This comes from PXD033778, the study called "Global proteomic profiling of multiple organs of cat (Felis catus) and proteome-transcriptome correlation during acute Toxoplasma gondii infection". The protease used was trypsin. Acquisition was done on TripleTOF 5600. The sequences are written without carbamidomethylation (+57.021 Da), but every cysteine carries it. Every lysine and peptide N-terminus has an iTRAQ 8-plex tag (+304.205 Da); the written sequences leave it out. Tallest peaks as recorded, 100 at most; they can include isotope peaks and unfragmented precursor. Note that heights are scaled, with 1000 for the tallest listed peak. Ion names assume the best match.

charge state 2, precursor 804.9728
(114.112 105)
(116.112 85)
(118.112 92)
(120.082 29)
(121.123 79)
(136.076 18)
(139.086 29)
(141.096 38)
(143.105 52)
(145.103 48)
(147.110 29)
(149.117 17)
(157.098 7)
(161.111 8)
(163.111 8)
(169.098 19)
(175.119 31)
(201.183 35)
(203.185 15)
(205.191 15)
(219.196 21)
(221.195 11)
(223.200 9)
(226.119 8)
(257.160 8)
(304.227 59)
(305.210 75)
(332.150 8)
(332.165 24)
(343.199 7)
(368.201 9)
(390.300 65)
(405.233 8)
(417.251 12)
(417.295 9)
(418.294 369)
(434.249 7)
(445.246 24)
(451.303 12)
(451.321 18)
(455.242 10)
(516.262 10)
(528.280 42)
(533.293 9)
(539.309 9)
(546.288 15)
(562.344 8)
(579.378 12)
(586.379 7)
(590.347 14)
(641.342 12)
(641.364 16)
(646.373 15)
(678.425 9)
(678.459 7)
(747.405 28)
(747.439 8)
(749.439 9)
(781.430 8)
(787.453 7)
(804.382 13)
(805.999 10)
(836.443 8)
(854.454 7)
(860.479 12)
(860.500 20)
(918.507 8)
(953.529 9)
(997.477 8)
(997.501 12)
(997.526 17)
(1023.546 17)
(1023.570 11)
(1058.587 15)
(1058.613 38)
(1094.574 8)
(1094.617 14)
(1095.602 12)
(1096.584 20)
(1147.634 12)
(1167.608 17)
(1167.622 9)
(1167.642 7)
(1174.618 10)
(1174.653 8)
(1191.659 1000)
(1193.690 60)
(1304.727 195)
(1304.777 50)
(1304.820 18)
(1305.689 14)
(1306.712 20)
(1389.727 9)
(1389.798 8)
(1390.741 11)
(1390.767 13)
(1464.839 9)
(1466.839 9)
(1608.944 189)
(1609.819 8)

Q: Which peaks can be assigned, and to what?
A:
175.119  y(1) +R
405.233  y(3) +MV
533.293  y(4) +Q
646.373  y(5) +I
747.405  y(6) +T
860.500  y(7) +L
1023.570  y(8) +Y
1094.617  y(9) +A
1191.659  y(10) +P
418.294  b(1) +L
586.379  b(3) +PA
749.439  b(4) +Y
257.160  y(2)-NH3
516.262  y(4)-NH3
1174.618  y(10)-NH3
390.300  a(1)
1608.944  precursor
169.098  internal-PA
343.199  internal-TIQ
445.246  internal-PAYL
136.076  imm. Y
114.112  reporter
116.112  reporter
118.112  reporter
121.123  reporter

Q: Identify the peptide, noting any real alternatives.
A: LPAYLTIQMVR, confident